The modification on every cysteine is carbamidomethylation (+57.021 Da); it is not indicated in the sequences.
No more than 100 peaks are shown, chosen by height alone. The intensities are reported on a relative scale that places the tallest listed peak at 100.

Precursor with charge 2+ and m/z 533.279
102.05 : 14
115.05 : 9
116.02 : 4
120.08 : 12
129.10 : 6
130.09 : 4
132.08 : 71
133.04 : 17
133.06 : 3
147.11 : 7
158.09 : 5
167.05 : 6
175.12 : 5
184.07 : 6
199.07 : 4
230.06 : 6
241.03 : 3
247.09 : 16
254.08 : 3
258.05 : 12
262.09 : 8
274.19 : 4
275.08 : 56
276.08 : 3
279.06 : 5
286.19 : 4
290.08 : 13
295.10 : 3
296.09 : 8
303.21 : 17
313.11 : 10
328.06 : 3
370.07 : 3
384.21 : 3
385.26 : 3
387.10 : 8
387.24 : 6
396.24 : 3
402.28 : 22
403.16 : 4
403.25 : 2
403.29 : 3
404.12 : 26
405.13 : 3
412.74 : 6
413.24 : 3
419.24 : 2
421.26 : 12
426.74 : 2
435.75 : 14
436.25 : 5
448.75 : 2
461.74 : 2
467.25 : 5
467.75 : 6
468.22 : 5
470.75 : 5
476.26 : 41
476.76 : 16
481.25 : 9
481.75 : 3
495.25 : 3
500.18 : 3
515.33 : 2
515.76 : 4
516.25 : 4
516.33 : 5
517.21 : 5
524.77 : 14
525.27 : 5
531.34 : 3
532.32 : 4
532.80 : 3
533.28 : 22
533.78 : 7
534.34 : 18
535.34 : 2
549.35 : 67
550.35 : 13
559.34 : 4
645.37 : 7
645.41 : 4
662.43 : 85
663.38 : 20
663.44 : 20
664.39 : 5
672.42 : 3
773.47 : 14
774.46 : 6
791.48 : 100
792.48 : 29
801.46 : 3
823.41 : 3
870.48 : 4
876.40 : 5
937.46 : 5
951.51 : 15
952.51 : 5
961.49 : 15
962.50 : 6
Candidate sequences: {"NCELFVRK": "99%"}
Chemical formula: C46H76N14O13S
Calculated monoisotopic mass: 1064.5437 Da
Intensity explained: 68%
Backbone bonds with an ion: 7 of 7
Organism: Mus musculus
Precursor neutral mass: 1064.543 Da
Order taken from the database: none
Identified fragments:
- 102.05: imm E
- 120.08: imm F
- 129.10: y1-H2O
- 130.09: y1-NH3
- 133.04: imm C(cam)
- 147.11: y1
- 247.09: a2
- 258.05: b2-NH3
- 262.09: int. CE-CO
- 275.08: b2
- 276.08: b2 M+1
- 286.19: y2-NH3
- 290.08: int. CE
- 303.21: y2
- 385.26: y3-NH3
- 387.10: b3-NH3
- 387.24: y6-H2O^2
- 396.24: y6^2
- 402.28: y3
- 403.16: int. CEL
- 403.25: int. FVR
- 403.29: y3 M+1
- 404.12: b3
- 405.13: b3 M+1
- 467.25: y7-H2O^2
- 467.75: y7-NH3^2
- 476.26: y7^2
- 476.76: y7^2 M+1
- 500.18: b4-NH3
- 516.33: int. LFVR
- 517.21: b4
- 524.77: precursor-NH3^2
- 525.27: precursor-NH3^2 M+1
- 531.34: y4-H2O
- 533.28: precursor^2
- 533.78: precursor^2 M+1
- 549.35: y4
- 550.35: y4 M+1
- 645.41: y5-NH3
- 662.43: y5
- 663.44: y5 M+1
- 773.47: y6-H2O
- 791.48: y6
- 792.48: y6 M+1
- 951.51: y7
- 952.51: y7 M+1

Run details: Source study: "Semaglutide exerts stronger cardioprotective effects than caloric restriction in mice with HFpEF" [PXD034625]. Biological source: Mus musculus. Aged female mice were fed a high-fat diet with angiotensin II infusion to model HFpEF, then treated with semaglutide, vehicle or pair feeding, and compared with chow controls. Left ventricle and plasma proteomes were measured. Digestion enzyme: trypsin. Peptides were fragmented with HCD.